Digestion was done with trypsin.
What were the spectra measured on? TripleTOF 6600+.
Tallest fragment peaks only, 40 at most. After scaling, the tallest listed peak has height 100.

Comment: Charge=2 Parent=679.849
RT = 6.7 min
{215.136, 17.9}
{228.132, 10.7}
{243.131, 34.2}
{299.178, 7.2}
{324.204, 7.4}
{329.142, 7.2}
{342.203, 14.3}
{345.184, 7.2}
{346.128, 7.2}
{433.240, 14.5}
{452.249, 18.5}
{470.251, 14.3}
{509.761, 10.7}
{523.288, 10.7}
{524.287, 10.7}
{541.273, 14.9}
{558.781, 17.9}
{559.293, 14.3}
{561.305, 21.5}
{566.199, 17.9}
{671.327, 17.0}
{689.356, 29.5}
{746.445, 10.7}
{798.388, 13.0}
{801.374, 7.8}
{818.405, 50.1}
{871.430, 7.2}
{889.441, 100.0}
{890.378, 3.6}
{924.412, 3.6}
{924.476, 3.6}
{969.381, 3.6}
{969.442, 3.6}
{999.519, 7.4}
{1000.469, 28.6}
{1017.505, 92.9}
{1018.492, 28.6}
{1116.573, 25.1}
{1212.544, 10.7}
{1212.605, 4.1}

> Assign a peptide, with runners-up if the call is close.
ELVQAEQQSQAK
Certainty: firm
Also possible: none close

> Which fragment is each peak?
- 433.240: y4+
- 561.305: y5+
- 689.356: y6+
- 345.184: y6++
- 818.405: y7+
- 889.441: y8+
- 1017.505: y9+
- 1116.573: y10+
- 558.781: y10++
- 243.131: b2+
- 342.203: b3+
- 798.388: b7+
- 1212.605: b11+
- 801.374: y7-NH3+
- 871.430: y8-H2O+
- 1000.469: y9-NH3+
- 452.249: b4-H2O+
- 523.288: b5-H2O+
- 215.136: a2+
- 671.327: p-NH3++

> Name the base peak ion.
m/z 889.441 represents y8+, namely the last 8 residues (AEQQSQAK), charge 1+.

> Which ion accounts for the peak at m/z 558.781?
m/z 558.781 = y10++; the last 10 residues (VQAEQQSQAK), charge 2+.